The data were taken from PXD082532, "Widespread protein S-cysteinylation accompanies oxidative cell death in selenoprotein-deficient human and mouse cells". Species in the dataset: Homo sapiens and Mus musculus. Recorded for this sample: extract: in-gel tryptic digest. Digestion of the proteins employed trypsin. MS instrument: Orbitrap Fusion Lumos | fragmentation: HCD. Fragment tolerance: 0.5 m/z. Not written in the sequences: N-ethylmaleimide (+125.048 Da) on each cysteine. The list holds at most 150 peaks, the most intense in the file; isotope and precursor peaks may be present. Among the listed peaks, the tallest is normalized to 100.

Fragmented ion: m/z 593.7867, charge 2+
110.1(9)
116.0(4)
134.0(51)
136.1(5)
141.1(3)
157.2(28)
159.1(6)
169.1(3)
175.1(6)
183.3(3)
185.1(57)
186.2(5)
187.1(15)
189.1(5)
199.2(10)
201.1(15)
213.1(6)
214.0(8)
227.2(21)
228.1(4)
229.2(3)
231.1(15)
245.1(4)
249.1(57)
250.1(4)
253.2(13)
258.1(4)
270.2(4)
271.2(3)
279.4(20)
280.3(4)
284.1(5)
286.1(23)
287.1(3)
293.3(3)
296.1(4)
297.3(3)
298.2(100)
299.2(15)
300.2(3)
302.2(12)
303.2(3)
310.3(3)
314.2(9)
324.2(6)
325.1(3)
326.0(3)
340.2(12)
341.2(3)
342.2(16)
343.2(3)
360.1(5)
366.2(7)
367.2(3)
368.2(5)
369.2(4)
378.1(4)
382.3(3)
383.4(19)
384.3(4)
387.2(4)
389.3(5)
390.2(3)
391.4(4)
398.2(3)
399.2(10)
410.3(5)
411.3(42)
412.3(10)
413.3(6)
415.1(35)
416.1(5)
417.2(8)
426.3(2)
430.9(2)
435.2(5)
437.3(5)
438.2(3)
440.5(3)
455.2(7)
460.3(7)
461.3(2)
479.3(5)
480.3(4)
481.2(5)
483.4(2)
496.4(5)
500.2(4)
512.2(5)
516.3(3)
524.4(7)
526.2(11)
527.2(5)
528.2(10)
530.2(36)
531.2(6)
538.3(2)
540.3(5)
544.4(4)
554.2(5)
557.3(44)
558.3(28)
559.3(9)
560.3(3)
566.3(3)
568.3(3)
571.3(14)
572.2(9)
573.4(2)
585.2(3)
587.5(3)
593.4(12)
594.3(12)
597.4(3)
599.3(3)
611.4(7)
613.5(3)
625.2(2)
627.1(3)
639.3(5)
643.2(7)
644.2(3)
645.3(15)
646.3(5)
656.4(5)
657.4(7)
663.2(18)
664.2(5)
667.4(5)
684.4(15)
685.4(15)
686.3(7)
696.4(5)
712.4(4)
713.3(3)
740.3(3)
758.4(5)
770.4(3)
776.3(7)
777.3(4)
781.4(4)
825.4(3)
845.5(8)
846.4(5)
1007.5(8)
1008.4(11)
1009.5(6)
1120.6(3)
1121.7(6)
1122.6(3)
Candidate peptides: {"ALLLLCGEDD": "99%"}
Molecular formula: C51H83N11O19S | Precursor mass error: +0.1 ppm | Bond coverage: 8 of 9 | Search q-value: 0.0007 | Protein match: Annexin A5 (ANXA5, P08758) | Species: Homo sapiens | Precursor neutral mass: 1185.559 Da
Fragment matches:
134.0 y(1)
249.1 y(2)
378.1 y(3)
435.2 y(4)
663.2 y(5)
776.3 y(6)
185.1 b(2)
298.2 b(3)
411.3 b(4)
524.4 b(5)
116.0 y(1)-H2O
231.1 y(2)-H2O
360.1 y(3)-H2O
417.2 y(4)-H2O
645.3 y(5)-H2O
157.2 a(2)
270.2 a(3)
383.4 a(4)
412.3 b(4) 13C
646.3 y(5)-H2O 13C
664.2 y(5) 13C
777.3 y(6) 13C